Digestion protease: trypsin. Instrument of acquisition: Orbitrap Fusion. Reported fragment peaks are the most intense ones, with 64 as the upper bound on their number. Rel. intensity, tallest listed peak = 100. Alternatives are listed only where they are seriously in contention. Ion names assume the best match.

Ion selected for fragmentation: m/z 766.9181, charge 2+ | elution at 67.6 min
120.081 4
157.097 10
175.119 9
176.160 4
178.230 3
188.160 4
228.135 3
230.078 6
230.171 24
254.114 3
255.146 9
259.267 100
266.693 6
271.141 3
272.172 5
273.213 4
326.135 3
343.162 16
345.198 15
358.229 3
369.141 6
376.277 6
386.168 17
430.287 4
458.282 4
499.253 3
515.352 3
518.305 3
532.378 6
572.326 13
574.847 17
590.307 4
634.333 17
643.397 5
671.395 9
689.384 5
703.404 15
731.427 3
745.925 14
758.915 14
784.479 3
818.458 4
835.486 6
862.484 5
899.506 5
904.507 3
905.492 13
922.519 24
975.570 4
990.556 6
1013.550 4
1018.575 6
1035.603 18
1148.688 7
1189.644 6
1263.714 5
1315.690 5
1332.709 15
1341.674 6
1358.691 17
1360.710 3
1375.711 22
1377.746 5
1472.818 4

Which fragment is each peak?
175.12 y1 +R, 272.17 y2 +P, 634.33 y6, 345.20 b1 +[TMT6plex]-D, 458.28 b2 +I, 572.33 b3 +N, 671.40 b4 +V, 784.48 b5 +I, 899.51 b6 +N[Deamidated], 1013.55 b8 +GG, 255.15 y2-NH3, 430.29 a2, 643.40 a4, 230.08 int. N[Deamidated]GG, 343.16 int. IN[Deamidated]GG, 120.08 imm F, 230.17 whole tag

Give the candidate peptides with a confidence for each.
1. [TMT6plex]-DINVIN[Deamidated]GGFTPR (0.99)

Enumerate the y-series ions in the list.
y1, y2 and y6.

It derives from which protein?
Uncharacterized protein YjdH (yjdH, O31649), residues 80 to 91.